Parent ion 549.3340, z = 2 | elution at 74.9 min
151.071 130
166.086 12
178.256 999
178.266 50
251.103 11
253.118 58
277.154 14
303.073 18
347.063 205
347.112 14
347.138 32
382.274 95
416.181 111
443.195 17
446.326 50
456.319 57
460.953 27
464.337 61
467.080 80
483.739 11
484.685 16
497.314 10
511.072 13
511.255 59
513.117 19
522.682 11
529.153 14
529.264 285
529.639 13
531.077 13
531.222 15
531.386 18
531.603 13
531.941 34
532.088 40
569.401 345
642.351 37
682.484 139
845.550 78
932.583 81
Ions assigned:
y1 166.086
y2 253.118
y3 416.181
y4 529.264
y5 642.351
b4 456.319
b5 569.401
b6 682.484
b7 845.550
b8 932.583
y4-H2O 511.255
Best candidate: KTLLIIYSF - high, 99%
Formula: C55H88N10O13
Calculated mass: 1096.6532 Da
Precursor mass error: +0.2 ppm
Backbone bonds with an ion: 5 of 8
Residues the ladder does not order: K1-L4

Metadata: In terms of species, the sample is from Homo sapiens. Recorded for this sample: material: brain tumor tissue; clinical group: medulloblastoma; extract: HLA class I immunoprecipitation (W6/32). A protease was not used on the sample before the peptides were measured. Spectra were acquired by CID fragmentation; the instrument was Orbitrap Fusion Lumos.